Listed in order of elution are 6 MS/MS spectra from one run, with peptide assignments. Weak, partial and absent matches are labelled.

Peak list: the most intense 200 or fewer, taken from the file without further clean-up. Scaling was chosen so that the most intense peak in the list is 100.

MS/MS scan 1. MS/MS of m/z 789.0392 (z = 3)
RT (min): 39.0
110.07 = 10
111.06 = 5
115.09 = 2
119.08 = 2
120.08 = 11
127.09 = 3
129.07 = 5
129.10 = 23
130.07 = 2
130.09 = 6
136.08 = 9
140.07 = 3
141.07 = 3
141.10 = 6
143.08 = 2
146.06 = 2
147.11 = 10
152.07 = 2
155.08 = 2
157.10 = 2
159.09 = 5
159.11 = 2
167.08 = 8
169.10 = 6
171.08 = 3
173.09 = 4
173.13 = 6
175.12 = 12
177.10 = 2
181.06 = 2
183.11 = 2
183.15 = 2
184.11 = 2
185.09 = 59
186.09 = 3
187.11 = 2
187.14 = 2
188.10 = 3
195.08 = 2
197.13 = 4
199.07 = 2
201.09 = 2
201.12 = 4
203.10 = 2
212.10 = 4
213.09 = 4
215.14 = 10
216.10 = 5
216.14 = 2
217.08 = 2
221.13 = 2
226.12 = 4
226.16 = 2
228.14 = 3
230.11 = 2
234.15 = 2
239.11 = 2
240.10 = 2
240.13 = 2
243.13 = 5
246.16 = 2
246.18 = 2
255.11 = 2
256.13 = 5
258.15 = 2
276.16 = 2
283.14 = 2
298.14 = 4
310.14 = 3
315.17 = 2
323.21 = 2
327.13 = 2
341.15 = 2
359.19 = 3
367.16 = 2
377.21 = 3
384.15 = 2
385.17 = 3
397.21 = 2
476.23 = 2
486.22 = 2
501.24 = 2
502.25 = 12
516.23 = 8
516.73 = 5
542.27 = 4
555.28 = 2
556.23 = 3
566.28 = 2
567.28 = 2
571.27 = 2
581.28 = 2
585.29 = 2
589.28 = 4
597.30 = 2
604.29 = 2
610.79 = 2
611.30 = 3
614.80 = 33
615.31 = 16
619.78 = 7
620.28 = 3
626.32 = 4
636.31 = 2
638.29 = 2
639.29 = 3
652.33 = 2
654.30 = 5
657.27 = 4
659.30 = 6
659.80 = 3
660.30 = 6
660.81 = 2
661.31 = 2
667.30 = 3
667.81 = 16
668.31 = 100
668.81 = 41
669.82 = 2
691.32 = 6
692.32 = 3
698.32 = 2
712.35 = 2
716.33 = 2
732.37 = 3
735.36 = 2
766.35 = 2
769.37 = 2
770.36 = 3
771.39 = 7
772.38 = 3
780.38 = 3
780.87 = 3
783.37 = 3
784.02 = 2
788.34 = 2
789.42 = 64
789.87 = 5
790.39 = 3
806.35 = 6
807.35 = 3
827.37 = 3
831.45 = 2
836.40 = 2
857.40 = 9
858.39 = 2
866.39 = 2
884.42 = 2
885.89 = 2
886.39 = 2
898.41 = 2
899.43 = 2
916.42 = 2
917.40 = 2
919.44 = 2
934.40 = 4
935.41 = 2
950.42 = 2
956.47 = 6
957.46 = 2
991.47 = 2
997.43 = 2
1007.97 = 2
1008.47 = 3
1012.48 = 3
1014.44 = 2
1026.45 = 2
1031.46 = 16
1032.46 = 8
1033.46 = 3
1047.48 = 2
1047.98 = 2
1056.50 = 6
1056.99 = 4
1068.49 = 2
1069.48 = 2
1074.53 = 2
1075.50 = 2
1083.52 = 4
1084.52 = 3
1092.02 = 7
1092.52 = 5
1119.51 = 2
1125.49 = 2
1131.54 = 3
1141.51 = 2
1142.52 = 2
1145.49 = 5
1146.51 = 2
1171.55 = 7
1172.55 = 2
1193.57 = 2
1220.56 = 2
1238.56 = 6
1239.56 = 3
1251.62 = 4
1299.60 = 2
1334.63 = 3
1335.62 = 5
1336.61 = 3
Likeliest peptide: KTAFFHVC[Carbamidomethyl]TQNPQDSQWDR (confidence 0.90)
Mods: carbamidomethylation on C8 | Molecular formula: C103H149N31O32S | Protein: Cyclic GMP-AMP synthase (CGAS, Q8N884) | Stretches of unproven order: K1-T2, A3-F5, T9-Q10, W17-D18
Fragment assignments:
y1 +R 175.12
y3 +WD 476.23
y4 +Q 604.29
y5 +S 691.32
y6 +D 806.35
y7 +Q 934.40
y8 +P 1031.46
y8++ 516.23
y9 +N 1145.49
y14++ 885.89
y17++ +AFF 1068.49
b6 732.37
b7 +V 831.45
b8 +C[Carbamidomethyl] 991.47
b10++ +TQ 610.79
b11 +N 1334.63
b11++ 667.81
b12++ +P 716.33
b13++ +Q 780.38
y8-NH3 1014.44
y15-H2O++ 950.42
b9-H2O 1074.53
b9-NH3 1075.50
b11-NH3++ 659.30
prec-NH3+++ 783.37
immonium H 110.07
immonium F 120.08
immonium W 159.09
y8++ isotope 516.73
b11-NH3++ isotope 659.80
y5 isotope 692.32
y6 isotope 807.35
y14++ isotope 886.39
y7 isotope 935.41
y8 isotope 1032.46
y8 2nd isotope 1033.46
b11 isotope 1335.62
b11 2nd isotope 1336.61

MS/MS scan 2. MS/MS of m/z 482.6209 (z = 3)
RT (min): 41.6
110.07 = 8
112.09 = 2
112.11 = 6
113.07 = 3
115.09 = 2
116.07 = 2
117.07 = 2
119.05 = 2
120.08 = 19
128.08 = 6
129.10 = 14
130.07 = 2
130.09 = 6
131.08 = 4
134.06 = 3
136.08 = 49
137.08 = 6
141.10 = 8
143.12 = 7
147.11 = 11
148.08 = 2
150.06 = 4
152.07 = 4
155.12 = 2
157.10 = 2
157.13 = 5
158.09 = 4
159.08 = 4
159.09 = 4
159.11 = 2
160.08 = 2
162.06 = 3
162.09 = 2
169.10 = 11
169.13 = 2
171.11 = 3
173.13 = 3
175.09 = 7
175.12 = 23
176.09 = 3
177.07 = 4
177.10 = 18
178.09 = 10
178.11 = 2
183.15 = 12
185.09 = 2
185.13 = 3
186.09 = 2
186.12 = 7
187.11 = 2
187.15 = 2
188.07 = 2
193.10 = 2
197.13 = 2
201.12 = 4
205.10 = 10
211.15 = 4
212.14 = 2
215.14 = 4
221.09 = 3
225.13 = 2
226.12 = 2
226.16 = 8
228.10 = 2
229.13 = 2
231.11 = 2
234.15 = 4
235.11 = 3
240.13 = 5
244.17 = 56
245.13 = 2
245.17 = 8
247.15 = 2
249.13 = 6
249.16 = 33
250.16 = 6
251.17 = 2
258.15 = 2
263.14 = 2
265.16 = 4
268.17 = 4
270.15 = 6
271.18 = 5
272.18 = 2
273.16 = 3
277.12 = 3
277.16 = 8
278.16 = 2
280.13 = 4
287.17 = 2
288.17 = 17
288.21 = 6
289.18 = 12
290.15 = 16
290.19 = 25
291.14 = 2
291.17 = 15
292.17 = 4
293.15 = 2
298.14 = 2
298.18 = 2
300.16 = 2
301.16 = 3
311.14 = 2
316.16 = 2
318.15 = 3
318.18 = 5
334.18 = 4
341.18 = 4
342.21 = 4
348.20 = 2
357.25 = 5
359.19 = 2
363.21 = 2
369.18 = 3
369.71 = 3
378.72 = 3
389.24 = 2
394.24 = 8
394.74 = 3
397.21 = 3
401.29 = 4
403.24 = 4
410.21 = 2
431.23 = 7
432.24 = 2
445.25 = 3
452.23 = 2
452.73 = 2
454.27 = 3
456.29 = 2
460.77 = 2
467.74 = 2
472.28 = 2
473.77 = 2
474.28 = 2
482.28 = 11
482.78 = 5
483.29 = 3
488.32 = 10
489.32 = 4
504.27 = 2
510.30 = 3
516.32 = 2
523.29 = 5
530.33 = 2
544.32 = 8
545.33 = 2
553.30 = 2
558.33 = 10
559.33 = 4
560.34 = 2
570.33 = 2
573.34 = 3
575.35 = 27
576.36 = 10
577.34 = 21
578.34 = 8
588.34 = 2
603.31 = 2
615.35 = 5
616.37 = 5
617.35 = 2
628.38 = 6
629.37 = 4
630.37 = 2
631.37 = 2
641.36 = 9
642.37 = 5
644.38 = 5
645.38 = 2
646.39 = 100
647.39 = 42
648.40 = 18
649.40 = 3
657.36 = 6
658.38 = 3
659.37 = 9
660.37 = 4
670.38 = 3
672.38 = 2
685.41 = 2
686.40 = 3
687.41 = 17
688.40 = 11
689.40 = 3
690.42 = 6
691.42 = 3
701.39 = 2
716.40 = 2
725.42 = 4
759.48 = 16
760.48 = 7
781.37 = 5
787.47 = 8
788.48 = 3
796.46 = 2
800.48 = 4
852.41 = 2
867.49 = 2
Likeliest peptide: ASTK[Carbamidomethyl]LTPIGYIPK (confidence 0.70); else something else (confidence 0.30)
Fragment assignments:
y1 +K 147.11
y2 +P 244.17
y3 +I 357.25
y5 +GY 577.34
y6 +I 690.42
y7 +P 787.47
y7++ 394.24
y11++ 644.38
b2 +AS 159.08
b4 +TK[Carbamidomethyl] 445.25
b5 +L 558.33
b6 +T 659.37
b7++ +P 378.72
y1-H2O 129.10
y1-NH3 130.09
y2-H2O 226.16
b6-H2O 641.36
b7-H2O++ 369.71
a2 131.08
a5 530.33
PIG internal 268.17
IGY internal 334.18
PIGY internal 431.23
PIGYI internal 544.32
immonium Y 136.08
immonium Y isotope 137.08
y2 isotope 245.17
y7++ isotope 394.74
PIGY internal isotope 432.24
PIGYI internal isotope 545.33
b5 isotope 559.33
b5 2nd isotope 560.34
b6-H2O isotope 642.37
b6 isotope 660.37
y6 isotope 691.42
y7 isotope 788.48

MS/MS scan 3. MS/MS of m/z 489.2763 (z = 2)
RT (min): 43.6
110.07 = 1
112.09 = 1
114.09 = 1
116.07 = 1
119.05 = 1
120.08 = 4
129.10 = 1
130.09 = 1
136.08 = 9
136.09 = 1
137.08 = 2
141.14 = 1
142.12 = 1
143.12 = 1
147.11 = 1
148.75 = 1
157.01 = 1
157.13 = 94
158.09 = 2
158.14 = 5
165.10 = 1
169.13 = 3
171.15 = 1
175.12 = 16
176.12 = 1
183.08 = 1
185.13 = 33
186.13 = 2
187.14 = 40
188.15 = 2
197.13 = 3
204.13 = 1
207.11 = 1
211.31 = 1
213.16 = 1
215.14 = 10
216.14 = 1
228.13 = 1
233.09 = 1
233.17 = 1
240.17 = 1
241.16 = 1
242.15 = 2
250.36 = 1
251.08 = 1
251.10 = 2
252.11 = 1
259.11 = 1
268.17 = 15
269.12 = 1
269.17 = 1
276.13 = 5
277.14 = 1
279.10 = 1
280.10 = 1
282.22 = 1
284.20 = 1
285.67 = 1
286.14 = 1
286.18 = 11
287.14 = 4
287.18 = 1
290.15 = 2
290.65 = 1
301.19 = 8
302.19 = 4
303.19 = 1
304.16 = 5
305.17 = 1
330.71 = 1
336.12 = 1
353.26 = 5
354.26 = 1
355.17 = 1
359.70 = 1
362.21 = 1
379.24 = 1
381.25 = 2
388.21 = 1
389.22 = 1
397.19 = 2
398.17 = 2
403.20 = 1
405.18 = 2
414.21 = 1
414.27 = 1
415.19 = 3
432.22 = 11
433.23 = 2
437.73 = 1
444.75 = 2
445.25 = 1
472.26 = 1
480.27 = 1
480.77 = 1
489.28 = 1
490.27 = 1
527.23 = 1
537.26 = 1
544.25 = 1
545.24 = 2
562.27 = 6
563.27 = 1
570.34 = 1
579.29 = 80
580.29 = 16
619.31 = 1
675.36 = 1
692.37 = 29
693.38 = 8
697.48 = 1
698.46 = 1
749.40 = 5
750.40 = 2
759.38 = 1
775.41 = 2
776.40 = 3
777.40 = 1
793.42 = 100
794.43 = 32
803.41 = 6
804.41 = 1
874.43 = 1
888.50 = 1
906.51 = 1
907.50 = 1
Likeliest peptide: ALTKFP[Oxidation]ER (confidence 0.35); else something else (confidence 0.65)
Fragment assignments:
y1 +R 175.12
y2 +E 304.16
y5 +KFP[Oxidation] 692.37
y6 +T 793.42
y7 +L 906.51
b2 +AL 185.13
b3 +T 286.18
b4 +K 414.27
y1-NH3 158.09
y2-NH3 287.14
y6-H2O 775.41
y6-NH3 776.40
y6-H2O++ 388.21
y7-H2O 888.50
y7-H2O++ 444.75
b3-H2O 268.17
a2 157.13
prec-H2O++ 480.27
LT-CO internal 187.14
LT-H2O internal 197.13
LT internal 215.14
KFP[Oxidation] internal 389.22
immonium R-NH3 112.09
immonium F 120.08
a2 isotope 158.14
y1 isotope 176.12
b2 isotope 186.13
LT-CO internal isotope 188.15
LT internal isotope 216.14
b3-H2O isotope 269.17
b3 isotope 287.18
y2 isotope 305.17
y7-H2O++ isotope 445.25
prec-H2O++ isotope 480.77
y5 isotope 693.38
y6-NH3 isotope 777.40
y6 isotope 794.43
y7 isotope 907.50

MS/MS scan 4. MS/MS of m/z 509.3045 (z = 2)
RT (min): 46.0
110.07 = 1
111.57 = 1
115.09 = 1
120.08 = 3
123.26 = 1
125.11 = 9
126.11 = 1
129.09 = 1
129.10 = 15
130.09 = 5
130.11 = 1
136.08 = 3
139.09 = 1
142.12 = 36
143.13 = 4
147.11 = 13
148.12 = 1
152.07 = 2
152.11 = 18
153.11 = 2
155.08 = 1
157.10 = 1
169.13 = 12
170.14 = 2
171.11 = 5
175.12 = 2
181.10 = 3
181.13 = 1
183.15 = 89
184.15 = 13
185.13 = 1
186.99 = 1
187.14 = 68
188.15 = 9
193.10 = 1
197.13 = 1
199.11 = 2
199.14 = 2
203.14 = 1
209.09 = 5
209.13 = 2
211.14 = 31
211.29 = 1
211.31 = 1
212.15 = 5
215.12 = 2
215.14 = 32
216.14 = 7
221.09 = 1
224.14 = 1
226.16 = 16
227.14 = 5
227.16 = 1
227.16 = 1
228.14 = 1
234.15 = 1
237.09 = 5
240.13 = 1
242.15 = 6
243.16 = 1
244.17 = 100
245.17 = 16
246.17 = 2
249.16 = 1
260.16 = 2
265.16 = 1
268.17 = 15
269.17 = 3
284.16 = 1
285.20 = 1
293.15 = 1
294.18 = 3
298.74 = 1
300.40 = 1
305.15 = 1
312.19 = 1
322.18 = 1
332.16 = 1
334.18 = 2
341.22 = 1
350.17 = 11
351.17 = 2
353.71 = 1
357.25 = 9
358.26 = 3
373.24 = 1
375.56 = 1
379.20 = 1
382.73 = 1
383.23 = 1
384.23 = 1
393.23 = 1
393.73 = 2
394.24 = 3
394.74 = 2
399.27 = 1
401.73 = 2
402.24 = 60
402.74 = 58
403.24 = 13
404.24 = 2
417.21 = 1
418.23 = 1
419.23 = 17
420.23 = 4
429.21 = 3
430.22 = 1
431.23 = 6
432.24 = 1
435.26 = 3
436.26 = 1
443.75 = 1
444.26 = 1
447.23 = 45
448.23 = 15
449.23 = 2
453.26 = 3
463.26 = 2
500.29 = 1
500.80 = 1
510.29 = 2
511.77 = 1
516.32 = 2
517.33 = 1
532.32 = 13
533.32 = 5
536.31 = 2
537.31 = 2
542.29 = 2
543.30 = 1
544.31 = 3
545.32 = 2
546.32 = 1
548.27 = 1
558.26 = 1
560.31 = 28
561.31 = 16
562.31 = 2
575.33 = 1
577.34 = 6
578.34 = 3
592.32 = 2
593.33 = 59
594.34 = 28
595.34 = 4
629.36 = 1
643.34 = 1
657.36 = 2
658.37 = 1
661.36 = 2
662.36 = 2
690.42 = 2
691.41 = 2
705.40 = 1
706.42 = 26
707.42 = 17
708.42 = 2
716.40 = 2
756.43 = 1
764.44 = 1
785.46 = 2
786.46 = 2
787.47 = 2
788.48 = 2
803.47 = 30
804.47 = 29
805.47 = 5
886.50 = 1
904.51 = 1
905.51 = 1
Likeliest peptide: not identified

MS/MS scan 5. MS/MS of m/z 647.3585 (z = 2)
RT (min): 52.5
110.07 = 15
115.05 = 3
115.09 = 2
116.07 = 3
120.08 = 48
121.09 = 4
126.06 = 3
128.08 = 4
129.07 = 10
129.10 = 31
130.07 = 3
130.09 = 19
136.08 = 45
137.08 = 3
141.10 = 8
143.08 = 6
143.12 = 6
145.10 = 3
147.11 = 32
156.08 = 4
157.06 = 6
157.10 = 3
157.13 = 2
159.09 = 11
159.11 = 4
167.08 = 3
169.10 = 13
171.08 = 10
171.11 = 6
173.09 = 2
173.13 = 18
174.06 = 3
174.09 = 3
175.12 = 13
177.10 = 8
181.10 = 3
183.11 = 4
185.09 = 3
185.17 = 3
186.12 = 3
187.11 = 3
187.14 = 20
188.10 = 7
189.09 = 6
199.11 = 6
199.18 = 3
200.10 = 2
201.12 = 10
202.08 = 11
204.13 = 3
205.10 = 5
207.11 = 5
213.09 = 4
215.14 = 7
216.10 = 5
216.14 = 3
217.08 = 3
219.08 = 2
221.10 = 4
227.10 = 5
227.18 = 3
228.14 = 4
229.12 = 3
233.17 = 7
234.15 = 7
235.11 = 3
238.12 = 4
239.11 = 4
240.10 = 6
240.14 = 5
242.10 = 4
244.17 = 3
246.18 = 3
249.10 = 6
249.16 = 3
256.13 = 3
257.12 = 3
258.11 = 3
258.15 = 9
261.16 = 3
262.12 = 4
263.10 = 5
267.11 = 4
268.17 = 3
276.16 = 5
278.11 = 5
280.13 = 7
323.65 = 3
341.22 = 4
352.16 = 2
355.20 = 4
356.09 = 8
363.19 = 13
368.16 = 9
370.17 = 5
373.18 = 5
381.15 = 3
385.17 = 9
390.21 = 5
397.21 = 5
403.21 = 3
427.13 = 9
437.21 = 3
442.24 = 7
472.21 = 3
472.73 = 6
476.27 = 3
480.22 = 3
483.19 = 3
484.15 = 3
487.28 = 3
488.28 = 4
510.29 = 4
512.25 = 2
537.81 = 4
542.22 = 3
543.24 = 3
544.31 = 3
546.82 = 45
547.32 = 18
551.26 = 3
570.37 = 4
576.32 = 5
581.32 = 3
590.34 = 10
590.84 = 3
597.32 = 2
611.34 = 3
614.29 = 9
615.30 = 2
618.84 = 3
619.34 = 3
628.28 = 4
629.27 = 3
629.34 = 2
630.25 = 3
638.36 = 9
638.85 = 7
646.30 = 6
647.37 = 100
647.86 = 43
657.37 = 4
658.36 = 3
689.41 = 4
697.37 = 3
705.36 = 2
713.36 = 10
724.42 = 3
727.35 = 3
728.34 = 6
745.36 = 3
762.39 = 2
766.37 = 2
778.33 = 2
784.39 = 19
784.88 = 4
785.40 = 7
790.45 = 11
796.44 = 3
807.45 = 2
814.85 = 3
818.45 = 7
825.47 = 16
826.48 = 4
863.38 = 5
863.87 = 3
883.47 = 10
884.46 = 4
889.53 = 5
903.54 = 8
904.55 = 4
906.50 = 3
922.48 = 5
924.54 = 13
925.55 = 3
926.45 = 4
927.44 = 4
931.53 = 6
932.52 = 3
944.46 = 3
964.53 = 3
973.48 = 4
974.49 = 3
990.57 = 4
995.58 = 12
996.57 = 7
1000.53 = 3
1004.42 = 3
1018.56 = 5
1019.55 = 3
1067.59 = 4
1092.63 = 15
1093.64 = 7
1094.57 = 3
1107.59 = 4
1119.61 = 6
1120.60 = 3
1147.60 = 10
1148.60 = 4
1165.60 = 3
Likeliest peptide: no reliable match

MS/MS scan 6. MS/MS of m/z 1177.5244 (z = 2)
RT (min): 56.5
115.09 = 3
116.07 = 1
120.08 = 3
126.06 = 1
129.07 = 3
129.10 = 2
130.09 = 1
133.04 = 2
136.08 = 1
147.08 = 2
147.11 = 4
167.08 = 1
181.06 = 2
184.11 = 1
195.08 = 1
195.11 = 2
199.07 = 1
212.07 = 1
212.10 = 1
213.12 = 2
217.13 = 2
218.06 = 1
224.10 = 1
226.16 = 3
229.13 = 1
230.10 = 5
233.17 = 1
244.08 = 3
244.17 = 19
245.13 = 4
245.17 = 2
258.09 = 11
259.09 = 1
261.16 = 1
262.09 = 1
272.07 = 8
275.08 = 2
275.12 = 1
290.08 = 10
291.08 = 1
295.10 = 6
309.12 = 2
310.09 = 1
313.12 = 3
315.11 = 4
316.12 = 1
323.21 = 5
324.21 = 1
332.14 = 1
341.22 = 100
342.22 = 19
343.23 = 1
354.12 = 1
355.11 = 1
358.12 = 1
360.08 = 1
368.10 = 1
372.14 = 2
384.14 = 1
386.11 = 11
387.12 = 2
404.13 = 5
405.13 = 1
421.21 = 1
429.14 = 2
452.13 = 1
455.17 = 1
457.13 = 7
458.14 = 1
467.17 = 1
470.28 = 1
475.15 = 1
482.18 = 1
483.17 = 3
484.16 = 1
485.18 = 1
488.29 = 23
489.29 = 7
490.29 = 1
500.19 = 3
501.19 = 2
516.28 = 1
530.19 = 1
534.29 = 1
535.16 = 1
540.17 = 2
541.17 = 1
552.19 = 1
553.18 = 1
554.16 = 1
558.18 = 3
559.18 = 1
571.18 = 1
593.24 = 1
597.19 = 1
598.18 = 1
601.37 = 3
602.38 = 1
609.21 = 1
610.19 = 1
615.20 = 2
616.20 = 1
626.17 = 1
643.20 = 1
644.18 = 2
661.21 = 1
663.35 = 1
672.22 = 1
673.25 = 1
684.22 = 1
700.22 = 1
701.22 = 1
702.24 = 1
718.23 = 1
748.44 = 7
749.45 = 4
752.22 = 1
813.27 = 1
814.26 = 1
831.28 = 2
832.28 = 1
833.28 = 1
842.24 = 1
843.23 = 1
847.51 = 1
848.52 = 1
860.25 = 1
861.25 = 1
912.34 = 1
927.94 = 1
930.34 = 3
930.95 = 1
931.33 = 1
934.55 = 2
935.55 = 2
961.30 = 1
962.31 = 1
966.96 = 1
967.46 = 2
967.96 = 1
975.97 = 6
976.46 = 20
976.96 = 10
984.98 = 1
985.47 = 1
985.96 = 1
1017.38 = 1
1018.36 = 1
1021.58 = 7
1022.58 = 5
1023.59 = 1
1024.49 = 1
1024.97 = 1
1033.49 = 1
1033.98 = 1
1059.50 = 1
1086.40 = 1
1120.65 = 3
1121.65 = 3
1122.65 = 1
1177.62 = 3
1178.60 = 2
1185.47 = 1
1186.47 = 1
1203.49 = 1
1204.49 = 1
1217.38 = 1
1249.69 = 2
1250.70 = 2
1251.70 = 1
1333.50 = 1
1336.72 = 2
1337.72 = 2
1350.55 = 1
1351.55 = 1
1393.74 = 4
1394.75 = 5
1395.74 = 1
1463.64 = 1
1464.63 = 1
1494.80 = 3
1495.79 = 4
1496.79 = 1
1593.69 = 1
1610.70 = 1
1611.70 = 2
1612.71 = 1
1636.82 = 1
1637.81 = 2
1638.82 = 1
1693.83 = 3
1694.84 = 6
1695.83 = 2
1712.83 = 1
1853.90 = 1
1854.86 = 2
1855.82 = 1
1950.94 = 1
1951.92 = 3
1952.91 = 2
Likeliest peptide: EC[Carbamidomethyl]NPC[Carbamidomethyl]GC[Carbamidomethyl]T[Dehydrated]GSEVSSVFIFPPK (confidence 0.50); else something else (confidence 0.50)
Fragment assignments:
y1 +K 147.11
y2 +P 244.17
y3 +P 341.22
y4 +F 488.29
y5 +I 601.37
y6 +F 748.44
y7 +V 847.51
y8 +S 934.55
y9 +S 1021.58
y10 +V 1120.65
y11 +E 1249.69
y12 +S 1336.72
y13 +G 1393.74
y15 +C[Carbamidomethyl]T[Dehydrated] 1636.82
y16 +G 1693.83
y18++ +PC[Carbamidomethyl] 975.97
b2 +EC[Carbamidomethyl] 290.08
b3 +N 404.13
b5 +PC[Carbamidomethyl] 661.21
b6 +G 718.23
b8 +C[Carbamidomethyl]T[Dehydrated] 961.30
y1-H2O 129.10
y1-NH3 130.09
y2-H2O 226.16
y3-H2O 323.21
y4-H2O 470.28
y18-H2O++ 966.96
y18-NH3++ 967.46
b2-H2O 272.07
b3-H2O 386.11
b4-H2O 483.17
b5-H2O 643.20
b5-NH3 644.18
b6-H2O 700.22
b7-H2O 860.25
b11-NH3 1217.38
a2 262.09
NP-CO internal 184.11
PP internal 195.11
NP internal 212.10
FP-CO internal 217.13
C[Carbamidomethyl]G internal 218.06
PC[Carbamidomethyl]-CO internal 230.10
FI-CO internal 233.17
C[Carbamidomethyl]T[Dehydrated] internal 244.08
FP internal 245.13
PC[Carbamidomethyl] internal 258.09
FI internal 261.16
C[Carbamidomethyl]N internal 275.08
PC[Carbamidomethyl]G internal 315.11
GC[Carbamidomethyl]T[Dehydrated]G internal 358.12
C[Carbamidomethyl]NP internal 372.14
SSVF internal 421.21
PC[Carbamidomethyl]GC[Carbamidomethyl] internal 475.15
PC[Carbamidomethyl]GC[Carbamidomethyl]T[Dehydrated] internal 558.18
PC[Carbamidomethyl]GC[Carbamidomethyl]T[Dehydrated]G internal 615.20
immonium F 120.08
immonium C(cam) 133.04
y2 isotope 245.17
PC[Carbamidomethyl] internal isotope 259.09
b2 isotope 291.08
PC[Carbamidomethyl]G internal isotope 316.12
y3-H2O isotope 324.21
y3 isotope 342.22
y3 2nd isotope 343.23
b3-H2O isotope 387.12
b3 isotope 405.13
y4 isotope 489.29
y4 2nd isotope 490.29
PC[Carbamidomethyl]GC[Carbamidomethyl]T[Dehydrated] internal isotope 559.18
y5 isotope 602.38
b6-H2O isotope 701.22
y6 isotope 749.45
y7 isotope 848.52
b7-H2O isotope 861.25
y8 isotope 935.55
y18-NH3++ isotope 967.96
y9 isotope 1022.58
y9 2nd isotope 1023.59
y10 isotope 1121.65
y10 2nd isotope 1122.65
y11 isotope 1250.70
y11 2nd isotope 1251.70
y12 isotope 1337.72
y13 isotope 1394.75
y13 2nd isotope 1395.74
y16 isotope 1694.84
y16 2nd isotope 1695.83

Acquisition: organism=Homo sapiens. Proteolytic enzyme: trypsin. Instrument: Q Exactive, HCD.